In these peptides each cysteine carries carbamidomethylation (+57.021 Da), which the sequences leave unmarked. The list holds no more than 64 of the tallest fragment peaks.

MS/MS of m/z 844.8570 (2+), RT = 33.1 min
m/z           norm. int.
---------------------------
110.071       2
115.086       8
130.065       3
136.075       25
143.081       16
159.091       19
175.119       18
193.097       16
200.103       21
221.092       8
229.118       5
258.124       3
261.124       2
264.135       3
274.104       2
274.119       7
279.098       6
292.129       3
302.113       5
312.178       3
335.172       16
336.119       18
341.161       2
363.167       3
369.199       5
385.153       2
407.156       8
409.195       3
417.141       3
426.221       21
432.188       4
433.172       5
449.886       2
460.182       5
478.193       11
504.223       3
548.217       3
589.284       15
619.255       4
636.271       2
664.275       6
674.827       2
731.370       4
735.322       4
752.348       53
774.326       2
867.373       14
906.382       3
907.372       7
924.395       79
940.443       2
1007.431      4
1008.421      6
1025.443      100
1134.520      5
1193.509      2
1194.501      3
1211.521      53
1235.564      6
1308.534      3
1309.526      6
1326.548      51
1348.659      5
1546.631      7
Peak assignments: y1 +R at 175.119, y2 +H at 312.178, y3 +G at 369.199, y4 +G at 426.221, y5 +Y at 589.284, y6 +Y at 752.348, y7 +D at 867.373, y8 +G at 924.395, y9 +T at 1025.443, y10 +W at 1211.521, y11 +D at 1326.548, y13 +GY at 1546.631, b2 +AA at 143.081, b3 +G at 200.103, b4 +Y at 363.167, b5 +D at 478.193, b6 +W at 664.275, y4-NH3 at 409.195, y6-NH3 at 735.322, y8-H2O at 906.382, y8-NH3 at 907.372, y9-H2O at 1007.431, y9-NH3 at 1008.421, y9-H2O^2 at 504.223, y10-H2O at 1193.509, y10-NH3 at 1194.501, y11-H2O at 1308.534, y11-NH3 at 1309.526, b5-H2O at 460.182, a2 at 115.086, a4 at 335.172, int. GY-CO at 193.097, int. GY at 221.092, int. TGD at 274.104, int. DW-CO at 274.119, int. YD at 279.098, int. AGY at 292.129, int. DW at 302.113, int. GYD at 336.119, int. AGYD at 407.156, imm(H) at 110.071, imm(Y) at 136.075, imm(W) at 159.091
Interpretation: AAGYDWTGDYYGGHR, 0.99
Modifications: none; Calculated monoisotopic mass: 1687.7015 Da; Mass error: -1.2 ppm; Explained intensity: 90%; Bond coverage: 13 of 14; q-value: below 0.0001; Observed mass: 1687.699 Da; Residues the ladder does not order: none

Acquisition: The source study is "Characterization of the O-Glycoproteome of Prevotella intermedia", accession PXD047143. The sample was sourced from Prevotella intermedia ATCC 25611 = DSM 20706. Conditions of this sample: strain: ATCC 25611. Proteolysis was carried out with trypsin. Note that the instrument was Orbitrap Fusion Lumos.